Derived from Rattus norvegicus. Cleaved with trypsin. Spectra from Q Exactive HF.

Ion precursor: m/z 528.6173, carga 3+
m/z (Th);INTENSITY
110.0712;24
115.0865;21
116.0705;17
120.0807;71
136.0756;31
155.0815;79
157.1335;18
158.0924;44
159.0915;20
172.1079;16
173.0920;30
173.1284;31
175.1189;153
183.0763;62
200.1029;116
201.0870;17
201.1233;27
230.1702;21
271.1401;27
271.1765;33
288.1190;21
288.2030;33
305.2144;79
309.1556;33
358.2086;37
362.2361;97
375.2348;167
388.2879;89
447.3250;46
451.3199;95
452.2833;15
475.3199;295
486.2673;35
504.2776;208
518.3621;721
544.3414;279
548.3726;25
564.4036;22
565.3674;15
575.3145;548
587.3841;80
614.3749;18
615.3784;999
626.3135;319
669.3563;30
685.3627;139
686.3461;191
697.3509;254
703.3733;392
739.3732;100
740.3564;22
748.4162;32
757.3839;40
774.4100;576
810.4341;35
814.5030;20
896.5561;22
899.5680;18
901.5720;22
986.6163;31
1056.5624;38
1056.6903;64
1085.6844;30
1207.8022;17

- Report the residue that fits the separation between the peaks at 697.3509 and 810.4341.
  The spacing comes out at 113.0832. That corresponds to leucine or isoleucine (L/I), residue mass 113.0841.

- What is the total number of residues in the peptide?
  Residues: 12.

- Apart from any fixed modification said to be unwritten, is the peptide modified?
  Yes. Modification(s): a TMTpro tag on the N-terminus and trioxidation on C3.

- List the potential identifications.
  [+304.2071]-GLC[+47.9847]AIAQAESLR, probable, 90%

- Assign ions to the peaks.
  y1-NH3 at 158.0924; internal AQ-CO at 172.1079; internal AE-CO at 173.0920; internal SL-CO at 173.1284; y1 at 175.1189; internal AE-H2O at 183.0763; internal AQ at 200.1029; internal AE at 201.0870; internal SL at 201.1233; internal AQA at 271.1401; y2-NH3 at 271.1765; internal AES at 288.1190; y2 at 288.2030; intact tag at 305.2144; y3-NH3 at 358.2086; b1 at 362.2361; y3 at 375.2348; a2 at 447.3250; b2 at 475.3199; y4-H2O at 486.2673; y4 at 504.2776; y5 at 575.3145; b3 at 626.3135; a4 at 669.3563; y6-H2O at 685.3627; y6-NH3 at 686.3461; b4 at 697.3509; y6 at 703.3733; y7-NH3 at 757.3839; y7 at 774.4100; b5 at 810.4341